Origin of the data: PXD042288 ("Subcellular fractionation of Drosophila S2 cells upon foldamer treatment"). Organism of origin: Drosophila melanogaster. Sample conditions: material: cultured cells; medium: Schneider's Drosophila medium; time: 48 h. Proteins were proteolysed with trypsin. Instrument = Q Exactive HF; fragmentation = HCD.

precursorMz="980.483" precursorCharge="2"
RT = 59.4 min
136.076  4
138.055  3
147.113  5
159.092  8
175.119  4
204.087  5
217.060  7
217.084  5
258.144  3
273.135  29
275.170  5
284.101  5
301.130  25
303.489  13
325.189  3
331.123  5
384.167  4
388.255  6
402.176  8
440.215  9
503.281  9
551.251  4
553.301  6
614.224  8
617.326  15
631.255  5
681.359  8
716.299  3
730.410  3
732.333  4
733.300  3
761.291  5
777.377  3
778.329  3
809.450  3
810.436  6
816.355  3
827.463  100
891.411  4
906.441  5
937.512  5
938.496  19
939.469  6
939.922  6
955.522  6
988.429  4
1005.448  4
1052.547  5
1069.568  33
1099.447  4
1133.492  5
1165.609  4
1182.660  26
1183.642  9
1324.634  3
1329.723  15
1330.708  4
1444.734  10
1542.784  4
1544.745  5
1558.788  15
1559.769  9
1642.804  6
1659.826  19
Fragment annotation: 147.11 y1; 275.17 y2; 388.26 y3; 503.28 y4; 617.33 y5; 730.41 y6; 827.46 y7; 955.52 y8; 1069.57 y9; 1182.66 y10; 1329.72 y11; 1444.73 y12; 1558.79 y13; 1659.83 y14; 301.13 b2; 402.18 b3; 631.26 b5; 778.33 b6; 891.41 b7; 1005.45 b8; 1133.49 b9; 258.14 y2-NH3; 809.45 y7-H2O; 810.44 y7-NH3; 937.51 y8-H2O; 938.50 y8-NH3; 1052.55 y9-NH3; 1165.61 y10-NH3; 1642.80 y14-NH3; 284.10 b2-NH3; 384.17 b3-H2O; 614.22 b5-NH3; 761.29 b6-NH3; 988.43 b8-NH3; 273.14 a2; 325.19 internal PLN; 331.12 internal TND; 440.22 internal PLND; 553.30 internal PLNDL; 681.36 internal PLNDLQ; 159.09 imm W
Interpretation: NWTNDFLNQPLNDLQK 99%
Modifications: none; Calculated monoisotopic mass: 1958.9486 Da; Share of listed intensity explained: 80%; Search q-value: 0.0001; Species: Drosophila melanogaster; Order not fixed by the main ion series: N1-W2